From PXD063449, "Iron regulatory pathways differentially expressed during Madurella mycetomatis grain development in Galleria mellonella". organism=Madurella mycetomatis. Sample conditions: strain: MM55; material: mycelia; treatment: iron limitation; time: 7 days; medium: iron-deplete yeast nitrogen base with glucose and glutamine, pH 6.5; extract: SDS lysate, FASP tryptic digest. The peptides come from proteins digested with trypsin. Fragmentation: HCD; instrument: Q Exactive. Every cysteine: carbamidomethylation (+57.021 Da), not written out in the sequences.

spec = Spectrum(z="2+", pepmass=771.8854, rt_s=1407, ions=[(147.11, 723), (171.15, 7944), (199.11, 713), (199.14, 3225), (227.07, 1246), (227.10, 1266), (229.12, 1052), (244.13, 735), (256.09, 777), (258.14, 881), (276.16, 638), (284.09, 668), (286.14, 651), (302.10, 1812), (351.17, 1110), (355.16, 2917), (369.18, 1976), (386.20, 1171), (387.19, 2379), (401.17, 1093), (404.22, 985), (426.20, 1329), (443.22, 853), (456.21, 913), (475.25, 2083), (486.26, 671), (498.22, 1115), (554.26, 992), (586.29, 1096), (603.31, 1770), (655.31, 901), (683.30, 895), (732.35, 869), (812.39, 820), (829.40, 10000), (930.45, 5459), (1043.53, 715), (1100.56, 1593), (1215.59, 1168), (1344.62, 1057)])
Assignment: VVEDGITPEQAQEK
ID confidence: confident, 99%
Modifications: none
Molecular formula: C65H107N17O26
Intensity explained: 86%
Backbone bonds with an ion: 12 of 13
Order taken from the database: none
Ions assigned: 147.11 y1; 276.16 y2; 404.22 y3; 475.25 y4; 603.31 y5; 732.35 y6; 829.40 y7; 930.45 y8; 1043.53 y9; 1100.56 y10; 1215.59 y11; 1344.62 y12; 199.14 b2; 258.14 y2-18; 386.20 y3-18; 387.19 y3-17; 586.29 y5-17; 812.39 y7-17; 171.15 a2; 199.11 internal TP; 227.10 internal PE; 229.12 internal VE; 284.09 internal EDG-18; 286.14 internal DGI; 302.10 internal EDG; 355.16 internal PEQ; 401.17 internal VEDG; 426.20 internal PEQA; 456.21 internal TPEQ; 554.26 internal PEQAQ; 683.30 internal PEQAQE